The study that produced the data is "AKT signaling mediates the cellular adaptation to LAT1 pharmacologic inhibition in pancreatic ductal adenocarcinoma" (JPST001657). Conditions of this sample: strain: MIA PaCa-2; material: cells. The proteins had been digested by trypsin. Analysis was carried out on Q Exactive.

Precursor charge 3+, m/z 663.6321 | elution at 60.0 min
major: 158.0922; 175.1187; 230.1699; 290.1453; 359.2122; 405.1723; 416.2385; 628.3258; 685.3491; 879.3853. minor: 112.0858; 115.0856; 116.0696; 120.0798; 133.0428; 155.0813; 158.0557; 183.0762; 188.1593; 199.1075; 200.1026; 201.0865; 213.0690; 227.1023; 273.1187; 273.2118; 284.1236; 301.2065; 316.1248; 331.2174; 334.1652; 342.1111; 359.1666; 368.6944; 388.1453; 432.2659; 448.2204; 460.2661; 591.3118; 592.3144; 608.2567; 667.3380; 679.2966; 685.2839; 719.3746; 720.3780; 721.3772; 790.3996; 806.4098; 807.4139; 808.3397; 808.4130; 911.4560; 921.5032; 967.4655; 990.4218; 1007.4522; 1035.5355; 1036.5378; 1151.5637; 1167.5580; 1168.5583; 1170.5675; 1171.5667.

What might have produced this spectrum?
[TMT6plex]-ADPDGPEAQAEAC[Carbamidomethyl]SGER, 99%

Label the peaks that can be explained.
175.1187,y1
448.2204,y4
608.2567,y5
679.2966,y6
808.3397,y7
879.3853,y8
1007.4522,y9
301.2065,b1
416.2385,b2
628.3258,b4
685.3491,b5
911.4560,b7
158.0922,y1-NH3
990.4218,y9-NH3
667.3380,b5-H2O
273.2118,a1

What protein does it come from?
H/ACA ribonucleoprotein complex subunit 2 (NHP2, Q9NX24), residues 6 to 22.

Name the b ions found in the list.
b1, b2, b4, b5 and b7.

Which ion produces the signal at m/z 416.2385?
m/z 416.2385, ion b2, the first 2 residues (AD), charge 1+.

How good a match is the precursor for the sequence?
The computed m/z is 663.6321; the error is therefore 0.0 ppm.